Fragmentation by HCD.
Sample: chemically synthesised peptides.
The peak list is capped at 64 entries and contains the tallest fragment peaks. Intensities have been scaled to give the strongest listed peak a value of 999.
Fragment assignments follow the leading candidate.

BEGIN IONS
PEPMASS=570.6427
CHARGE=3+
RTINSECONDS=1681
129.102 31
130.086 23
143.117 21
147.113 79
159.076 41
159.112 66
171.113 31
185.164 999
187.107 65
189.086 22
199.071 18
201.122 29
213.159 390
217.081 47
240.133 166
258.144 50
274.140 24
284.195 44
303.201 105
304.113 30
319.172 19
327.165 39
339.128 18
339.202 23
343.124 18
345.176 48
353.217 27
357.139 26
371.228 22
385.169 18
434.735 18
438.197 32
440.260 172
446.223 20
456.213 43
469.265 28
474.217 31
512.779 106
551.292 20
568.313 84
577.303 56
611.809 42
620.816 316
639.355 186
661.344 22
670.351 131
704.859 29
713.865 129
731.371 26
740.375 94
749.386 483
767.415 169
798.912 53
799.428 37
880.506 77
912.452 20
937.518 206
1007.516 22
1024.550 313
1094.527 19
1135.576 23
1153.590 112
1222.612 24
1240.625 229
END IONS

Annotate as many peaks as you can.
147.113 [y1]; 303.201 [y3]; 440.260 [y4]; 568.313 [y5]; 639.355 [y6]; 767.415 [y7]; 880.506 [y8]; 937.518 [y9]; 469.265 [y9^2]; 1024.550 [y10]; 512.779 [y10^2]; 1153.590 [y11]; 577.303 [y11^2]; 1240.625 [y12]; 620.816 [y12^2]; 670.351 [y13^2]; 713.865 [y14^2]; 749.386 [y15^2]; 798.912 [y16^2]; 213.159 [b2]; 284.195 [b3]; 371.228 [b4]; 129.102 [y1-18]; 130.086 [y1-17]; 551.292 [y5-17]; 1007.516 [y10-17]; 1135.576 [y11-18]; 1222.612 [y12-18]; 611.809 [y12-18^2]; 661.344 [y13-18^2]; 704.859 [y14-18^2]; 740.375 [y15-18^2]; 353.217 [b4-18]; 185.164 [a2]; 143.117 [internal VA-28]; 159.076 [internal AS]; 159.112 [internal SV-28]; 171.113 [internal VA]; 187.107 [internal SV]; 189.086 [internal SE-28]; 199.071 [internal SE-18]; 217.081 [internal SE]; 240.133 [internal VAS-18]; 258.144 [internal VAS]; 274.140 [internal SVS]; 304.113 [internal SES]; 345.176 [internal ASVS]

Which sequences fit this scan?
  LVASVSESGLQAQHGVK (0.99)

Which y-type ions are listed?
y1, y3, y4, y5, y6, y7, y8, y9, y10, y11, y12, y13, y14, y15 and y16.

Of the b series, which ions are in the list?
b2, b3 and b4.

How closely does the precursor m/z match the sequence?
m/z (calc) = 570.6442; error = -2.6 ppm.

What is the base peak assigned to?
It is a2 at m/z 185.164: the first 2 residues (LV), charge 1+, minus CO.